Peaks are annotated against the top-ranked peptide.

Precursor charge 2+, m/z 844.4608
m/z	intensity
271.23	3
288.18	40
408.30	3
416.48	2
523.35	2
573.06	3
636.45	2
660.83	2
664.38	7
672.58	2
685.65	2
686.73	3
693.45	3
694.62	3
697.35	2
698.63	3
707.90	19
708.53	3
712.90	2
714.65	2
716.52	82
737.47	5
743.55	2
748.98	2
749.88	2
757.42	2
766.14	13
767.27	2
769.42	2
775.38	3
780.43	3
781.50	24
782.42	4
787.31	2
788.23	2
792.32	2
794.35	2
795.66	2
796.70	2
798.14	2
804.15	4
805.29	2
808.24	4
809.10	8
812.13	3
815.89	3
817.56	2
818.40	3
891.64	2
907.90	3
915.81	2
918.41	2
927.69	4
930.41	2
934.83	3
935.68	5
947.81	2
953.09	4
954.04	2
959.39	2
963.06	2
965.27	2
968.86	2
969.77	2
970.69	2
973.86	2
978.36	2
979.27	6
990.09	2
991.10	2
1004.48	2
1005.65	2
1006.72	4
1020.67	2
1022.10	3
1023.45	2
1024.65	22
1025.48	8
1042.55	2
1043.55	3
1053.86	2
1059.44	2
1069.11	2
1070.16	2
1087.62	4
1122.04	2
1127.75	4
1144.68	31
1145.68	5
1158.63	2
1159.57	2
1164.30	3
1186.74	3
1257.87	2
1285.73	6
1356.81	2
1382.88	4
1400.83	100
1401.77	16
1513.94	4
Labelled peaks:
ion	m/z
y2	288.18
y9	927.69
y10	1024.65
y14 2+	716.52
b6	664.38
b11	1087.62
b12	1186.74
b13	1285.73
b14	1400.83
b15	1513.94
y2-NH3	271.23
y10-H2O	1006.72
b7-H2O	743.55
y14-H2O 2+ or y14-NH3 2+	707.90
y10 isotope	1025.48
b14 isotope	1401.77
Peptide call: [Formyl]-VEPGPRPPGTAVVDLR [0.85]
PTMs: formylation on the N-terminus
Explained intensity: 54%
Bonds covered: 8 of 15
Observed mass: 1686.907 Da

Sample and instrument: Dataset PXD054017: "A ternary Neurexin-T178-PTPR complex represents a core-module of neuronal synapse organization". Species in the dataset: Mus musculus and Rattus norvegicus. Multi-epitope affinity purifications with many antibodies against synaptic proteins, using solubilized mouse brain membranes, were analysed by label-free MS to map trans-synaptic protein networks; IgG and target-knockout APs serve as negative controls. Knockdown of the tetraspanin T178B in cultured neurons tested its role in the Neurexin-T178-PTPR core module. Recorded for this sample: material: brain membrane fraction; treatment: affinity purification with anti-RTN4R; method: Orbitrap Elite, CID top10. Digestion of the proteins employed trypsin. MS2 resolution: low (0.5 m/z tolerance).